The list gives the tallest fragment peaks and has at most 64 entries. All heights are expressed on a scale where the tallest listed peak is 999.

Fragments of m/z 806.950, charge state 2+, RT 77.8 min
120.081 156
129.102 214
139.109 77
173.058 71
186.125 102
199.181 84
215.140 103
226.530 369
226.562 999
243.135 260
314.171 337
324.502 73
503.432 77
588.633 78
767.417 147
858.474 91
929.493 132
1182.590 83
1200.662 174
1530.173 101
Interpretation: LEAVGTIANQILDQK [fairly confident, 90%]
Molecular formula: C70H121N19O24 | Share of listed intensity explained: 35% | Backbone bonds with an ion: 5 of 14 | Measured neutral mass: 1611.885 Da | Order not fixed by the main ion series: L1-E2, G5-I7, N9-K15
Peak identities:
- 858.47: y7
- 929.49: y8
- 1200.66: y11
- 243.14: b2
- 314.17: b3
- 129.10: y1-H2O
- 215.14: a2

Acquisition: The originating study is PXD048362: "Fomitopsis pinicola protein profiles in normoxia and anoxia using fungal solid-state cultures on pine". The sample was obtained from Fomitopsis pinicola. Protease: trypsin. Measured on Orbitrap Exploris 480.